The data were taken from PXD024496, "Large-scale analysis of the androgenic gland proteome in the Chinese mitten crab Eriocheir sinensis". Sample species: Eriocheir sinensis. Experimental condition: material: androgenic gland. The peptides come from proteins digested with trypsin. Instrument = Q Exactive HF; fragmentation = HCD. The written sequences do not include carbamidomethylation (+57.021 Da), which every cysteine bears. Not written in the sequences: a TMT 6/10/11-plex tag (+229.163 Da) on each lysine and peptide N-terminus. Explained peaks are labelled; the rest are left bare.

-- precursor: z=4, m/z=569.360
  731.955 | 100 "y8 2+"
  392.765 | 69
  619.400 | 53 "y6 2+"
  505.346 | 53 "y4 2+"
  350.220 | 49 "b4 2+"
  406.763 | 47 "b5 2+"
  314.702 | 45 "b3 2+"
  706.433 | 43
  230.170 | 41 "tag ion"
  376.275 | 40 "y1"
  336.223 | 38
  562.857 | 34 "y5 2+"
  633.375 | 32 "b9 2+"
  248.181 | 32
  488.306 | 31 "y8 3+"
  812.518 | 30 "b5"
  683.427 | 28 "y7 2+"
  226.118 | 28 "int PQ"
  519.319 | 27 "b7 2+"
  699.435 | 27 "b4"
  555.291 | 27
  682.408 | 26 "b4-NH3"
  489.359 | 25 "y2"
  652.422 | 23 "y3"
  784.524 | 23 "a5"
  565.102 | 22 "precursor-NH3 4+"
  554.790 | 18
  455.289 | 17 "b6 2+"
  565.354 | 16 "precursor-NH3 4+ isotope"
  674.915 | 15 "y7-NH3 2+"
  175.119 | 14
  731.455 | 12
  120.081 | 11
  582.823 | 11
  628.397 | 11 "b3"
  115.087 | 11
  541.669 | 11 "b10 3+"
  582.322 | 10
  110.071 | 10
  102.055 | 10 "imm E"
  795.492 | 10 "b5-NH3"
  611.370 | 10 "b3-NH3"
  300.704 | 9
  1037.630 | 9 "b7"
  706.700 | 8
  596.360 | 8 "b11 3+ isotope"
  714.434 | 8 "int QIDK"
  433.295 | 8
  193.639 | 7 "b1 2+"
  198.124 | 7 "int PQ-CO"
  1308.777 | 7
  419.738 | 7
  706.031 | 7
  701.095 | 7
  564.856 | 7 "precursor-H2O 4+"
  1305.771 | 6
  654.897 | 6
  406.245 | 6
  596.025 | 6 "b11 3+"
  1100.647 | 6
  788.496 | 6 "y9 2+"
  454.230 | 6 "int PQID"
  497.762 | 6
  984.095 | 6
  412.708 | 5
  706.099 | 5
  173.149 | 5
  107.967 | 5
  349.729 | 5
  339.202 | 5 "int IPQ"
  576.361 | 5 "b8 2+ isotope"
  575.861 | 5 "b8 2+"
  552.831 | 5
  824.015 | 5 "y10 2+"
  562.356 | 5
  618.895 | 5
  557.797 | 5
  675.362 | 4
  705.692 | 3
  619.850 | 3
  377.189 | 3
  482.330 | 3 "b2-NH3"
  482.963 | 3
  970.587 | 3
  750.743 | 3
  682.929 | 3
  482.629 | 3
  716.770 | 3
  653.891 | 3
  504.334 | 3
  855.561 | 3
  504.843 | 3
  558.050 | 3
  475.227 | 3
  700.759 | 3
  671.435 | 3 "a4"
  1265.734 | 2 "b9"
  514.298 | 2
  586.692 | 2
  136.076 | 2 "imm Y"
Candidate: RIEAIPQIDKYLK [0.99]
Modified residues: only the fixed ones; Theoretical neutral mass: 2273.4080 Da; Source protein: Glutathione S-transferase class-mu 26 kDa isozyme (P08515); Observed mass: 2273.411 Da